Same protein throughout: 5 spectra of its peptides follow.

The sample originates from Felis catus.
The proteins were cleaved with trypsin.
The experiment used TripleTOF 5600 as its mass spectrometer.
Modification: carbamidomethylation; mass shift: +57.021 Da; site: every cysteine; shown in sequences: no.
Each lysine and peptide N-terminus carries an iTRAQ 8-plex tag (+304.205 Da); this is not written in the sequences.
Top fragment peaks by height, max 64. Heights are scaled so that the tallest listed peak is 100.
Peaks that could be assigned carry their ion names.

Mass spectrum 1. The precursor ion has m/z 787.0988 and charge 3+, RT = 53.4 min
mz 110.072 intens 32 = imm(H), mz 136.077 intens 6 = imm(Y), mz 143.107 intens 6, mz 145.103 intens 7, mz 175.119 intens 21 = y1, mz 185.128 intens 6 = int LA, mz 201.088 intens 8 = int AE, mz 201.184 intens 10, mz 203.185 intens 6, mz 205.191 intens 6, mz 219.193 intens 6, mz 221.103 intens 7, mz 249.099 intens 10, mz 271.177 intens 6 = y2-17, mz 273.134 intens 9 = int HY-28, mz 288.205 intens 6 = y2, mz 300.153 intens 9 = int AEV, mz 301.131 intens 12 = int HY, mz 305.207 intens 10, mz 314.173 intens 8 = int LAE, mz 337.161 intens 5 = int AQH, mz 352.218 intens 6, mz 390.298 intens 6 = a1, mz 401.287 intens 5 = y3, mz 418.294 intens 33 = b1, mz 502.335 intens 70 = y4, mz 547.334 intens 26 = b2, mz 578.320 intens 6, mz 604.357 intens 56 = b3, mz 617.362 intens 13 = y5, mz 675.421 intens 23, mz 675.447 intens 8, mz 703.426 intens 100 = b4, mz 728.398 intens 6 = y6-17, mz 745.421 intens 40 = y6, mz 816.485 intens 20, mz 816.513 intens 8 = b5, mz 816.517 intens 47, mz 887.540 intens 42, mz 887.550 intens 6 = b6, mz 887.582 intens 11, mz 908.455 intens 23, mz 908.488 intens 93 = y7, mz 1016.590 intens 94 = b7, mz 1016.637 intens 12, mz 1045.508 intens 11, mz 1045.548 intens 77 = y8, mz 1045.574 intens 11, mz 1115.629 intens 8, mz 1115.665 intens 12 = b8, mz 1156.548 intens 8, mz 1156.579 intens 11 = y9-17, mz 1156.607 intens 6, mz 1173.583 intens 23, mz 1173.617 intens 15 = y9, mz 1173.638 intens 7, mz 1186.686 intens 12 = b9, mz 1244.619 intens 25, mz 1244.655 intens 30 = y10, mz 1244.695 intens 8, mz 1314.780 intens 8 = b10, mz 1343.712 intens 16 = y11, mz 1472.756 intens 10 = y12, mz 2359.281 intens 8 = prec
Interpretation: LEGVLAEVAQHYQDTLIR, probability 99%

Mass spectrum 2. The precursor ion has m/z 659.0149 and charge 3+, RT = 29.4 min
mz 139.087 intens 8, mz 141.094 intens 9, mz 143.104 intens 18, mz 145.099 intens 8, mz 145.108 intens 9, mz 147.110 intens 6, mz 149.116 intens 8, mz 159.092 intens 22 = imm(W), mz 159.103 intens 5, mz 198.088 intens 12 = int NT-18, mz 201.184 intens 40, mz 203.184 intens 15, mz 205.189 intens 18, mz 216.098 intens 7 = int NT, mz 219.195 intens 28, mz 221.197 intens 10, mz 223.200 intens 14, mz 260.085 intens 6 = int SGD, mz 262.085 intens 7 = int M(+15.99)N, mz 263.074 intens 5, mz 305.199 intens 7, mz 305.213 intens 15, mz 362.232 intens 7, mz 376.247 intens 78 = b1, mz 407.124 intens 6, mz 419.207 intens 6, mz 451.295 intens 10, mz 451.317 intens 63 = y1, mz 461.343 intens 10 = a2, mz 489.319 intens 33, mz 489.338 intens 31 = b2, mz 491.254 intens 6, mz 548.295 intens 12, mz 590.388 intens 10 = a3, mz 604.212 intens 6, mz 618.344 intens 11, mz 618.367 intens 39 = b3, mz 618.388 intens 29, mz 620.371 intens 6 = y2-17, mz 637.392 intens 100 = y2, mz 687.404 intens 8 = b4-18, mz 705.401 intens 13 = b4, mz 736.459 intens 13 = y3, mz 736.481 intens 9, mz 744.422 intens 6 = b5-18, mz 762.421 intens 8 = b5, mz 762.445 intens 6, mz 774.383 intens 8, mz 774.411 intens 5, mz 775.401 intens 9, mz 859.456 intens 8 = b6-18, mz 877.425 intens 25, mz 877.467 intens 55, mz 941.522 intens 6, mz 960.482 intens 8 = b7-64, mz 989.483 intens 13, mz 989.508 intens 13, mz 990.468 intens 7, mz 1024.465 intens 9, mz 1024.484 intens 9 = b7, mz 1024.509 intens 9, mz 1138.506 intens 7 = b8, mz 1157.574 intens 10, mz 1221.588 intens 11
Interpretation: ALESGDM(+15.99)NTVWK, probability 99%

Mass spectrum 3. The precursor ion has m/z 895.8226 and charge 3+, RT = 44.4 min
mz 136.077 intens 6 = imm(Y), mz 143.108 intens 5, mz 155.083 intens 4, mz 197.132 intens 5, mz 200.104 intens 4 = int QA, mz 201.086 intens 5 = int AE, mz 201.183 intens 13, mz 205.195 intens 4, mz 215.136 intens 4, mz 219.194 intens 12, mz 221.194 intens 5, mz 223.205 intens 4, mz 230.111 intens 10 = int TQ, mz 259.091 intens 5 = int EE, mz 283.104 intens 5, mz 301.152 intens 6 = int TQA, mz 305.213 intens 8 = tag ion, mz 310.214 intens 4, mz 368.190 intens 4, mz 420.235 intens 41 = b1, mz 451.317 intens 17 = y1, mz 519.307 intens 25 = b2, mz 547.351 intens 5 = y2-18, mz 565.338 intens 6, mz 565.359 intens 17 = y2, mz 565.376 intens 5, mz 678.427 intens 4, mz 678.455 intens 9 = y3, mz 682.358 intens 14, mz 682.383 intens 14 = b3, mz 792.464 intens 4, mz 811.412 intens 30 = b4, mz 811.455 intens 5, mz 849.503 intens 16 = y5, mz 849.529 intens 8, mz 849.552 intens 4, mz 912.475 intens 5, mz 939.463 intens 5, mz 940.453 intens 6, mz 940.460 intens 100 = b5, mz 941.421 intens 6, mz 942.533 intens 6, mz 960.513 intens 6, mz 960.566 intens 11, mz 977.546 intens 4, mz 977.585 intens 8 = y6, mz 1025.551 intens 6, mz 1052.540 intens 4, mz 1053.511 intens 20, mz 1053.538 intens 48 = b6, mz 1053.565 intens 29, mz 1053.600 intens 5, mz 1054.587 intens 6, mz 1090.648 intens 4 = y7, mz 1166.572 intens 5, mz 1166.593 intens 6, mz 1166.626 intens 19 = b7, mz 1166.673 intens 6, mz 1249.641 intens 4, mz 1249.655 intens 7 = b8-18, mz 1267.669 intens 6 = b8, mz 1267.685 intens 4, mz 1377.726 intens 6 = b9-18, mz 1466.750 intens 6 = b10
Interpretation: DVYEELLTQAEIQGNINK, probability 99%

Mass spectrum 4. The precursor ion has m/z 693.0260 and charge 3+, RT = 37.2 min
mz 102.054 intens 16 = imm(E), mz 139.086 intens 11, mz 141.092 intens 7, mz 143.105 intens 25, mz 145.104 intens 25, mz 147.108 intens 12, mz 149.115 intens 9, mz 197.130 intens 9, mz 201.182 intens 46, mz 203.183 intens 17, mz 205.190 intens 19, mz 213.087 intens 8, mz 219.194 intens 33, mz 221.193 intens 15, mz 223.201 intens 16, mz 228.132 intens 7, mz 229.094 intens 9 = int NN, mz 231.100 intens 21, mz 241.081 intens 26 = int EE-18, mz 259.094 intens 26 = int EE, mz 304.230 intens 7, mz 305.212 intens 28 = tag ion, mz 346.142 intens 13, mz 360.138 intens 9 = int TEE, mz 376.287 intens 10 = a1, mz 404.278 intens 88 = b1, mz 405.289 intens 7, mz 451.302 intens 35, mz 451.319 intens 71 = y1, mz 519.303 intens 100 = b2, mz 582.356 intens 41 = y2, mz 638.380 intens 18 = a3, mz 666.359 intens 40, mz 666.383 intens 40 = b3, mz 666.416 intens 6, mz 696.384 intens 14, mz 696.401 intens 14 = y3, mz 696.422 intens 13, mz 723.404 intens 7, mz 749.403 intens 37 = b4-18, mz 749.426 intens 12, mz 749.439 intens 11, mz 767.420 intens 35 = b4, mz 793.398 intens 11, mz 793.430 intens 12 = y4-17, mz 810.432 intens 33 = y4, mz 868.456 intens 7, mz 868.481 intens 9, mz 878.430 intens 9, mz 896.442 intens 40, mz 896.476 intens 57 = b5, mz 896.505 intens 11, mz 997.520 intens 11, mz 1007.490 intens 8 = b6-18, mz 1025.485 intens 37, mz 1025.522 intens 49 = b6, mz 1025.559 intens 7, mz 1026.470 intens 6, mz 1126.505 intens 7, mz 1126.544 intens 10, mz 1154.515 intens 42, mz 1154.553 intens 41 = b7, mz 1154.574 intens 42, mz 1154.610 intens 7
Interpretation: VDFTEEEINNMK, probability 99%

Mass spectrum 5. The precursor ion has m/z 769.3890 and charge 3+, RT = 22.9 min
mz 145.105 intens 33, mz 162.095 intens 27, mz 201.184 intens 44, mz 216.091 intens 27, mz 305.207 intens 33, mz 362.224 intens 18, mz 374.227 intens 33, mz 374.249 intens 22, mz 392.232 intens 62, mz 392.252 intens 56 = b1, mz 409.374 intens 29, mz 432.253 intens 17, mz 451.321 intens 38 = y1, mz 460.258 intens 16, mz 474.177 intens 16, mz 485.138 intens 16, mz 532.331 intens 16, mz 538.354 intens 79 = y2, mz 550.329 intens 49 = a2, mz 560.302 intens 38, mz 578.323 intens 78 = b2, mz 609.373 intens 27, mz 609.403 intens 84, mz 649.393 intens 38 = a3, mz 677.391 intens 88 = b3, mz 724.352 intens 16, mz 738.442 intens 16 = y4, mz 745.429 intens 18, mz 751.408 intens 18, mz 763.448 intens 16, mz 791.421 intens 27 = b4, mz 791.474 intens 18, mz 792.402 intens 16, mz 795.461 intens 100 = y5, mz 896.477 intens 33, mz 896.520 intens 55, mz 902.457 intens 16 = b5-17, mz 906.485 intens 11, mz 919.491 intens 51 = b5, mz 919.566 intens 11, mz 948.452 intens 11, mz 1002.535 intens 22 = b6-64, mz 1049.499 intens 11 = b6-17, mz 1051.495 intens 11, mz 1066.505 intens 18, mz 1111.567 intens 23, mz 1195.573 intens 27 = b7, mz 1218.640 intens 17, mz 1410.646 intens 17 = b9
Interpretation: SWVNQM(+15.99)ESQTGEASK, probability 99%

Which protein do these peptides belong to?
IQ motif containing GTPase activating protein 1 (IQGAP1, A0ABI7Y4J9).